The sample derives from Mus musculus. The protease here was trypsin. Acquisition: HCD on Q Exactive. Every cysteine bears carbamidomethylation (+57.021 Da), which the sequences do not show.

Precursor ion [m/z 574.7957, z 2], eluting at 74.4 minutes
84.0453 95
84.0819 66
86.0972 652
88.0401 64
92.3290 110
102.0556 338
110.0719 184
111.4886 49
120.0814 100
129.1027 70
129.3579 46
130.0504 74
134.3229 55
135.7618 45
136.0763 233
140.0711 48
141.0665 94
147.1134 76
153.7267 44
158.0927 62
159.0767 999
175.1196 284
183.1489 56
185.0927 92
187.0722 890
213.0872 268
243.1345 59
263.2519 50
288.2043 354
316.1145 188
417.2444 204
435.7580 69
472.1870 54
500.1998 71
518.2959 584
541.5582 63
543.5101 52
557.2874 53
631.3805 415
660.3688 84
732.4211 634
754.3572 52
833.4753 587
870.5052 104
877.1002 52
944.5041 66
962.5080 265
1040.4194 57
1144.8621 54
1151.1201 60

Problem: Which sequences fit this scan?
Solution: DAETTLTELR
Confidence: 99%
Other candidates: -

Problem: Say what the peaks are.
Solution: 175.1196 (y1+), 288.2043 (y2+), 417.2444 (y3+), 518.2959 (y4+), 631.3805 (y5+), 732.4211 (y6+), 833.4753 (y7+), 187.0722 (b2+), 316.1145 (b3+), 158.0927 (y1-NH3+), 944.5041 (y8-H2O+), 500.1998 (b5-H2O+), 88.0401 (a1+), 159.0767 (a2+), 243.1345 (EL internal), 84.0453 (imm(E-H2O)), 86.0972 (imm(L/I)), 102.0556 (imm(E))

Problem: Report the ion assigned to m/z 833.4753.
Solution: The identity of the m/z 833.4753 peak is y7+: the last 7 residues (TTLTELR), charge 1+.

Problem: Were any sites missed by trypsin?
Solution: Zero missed sites.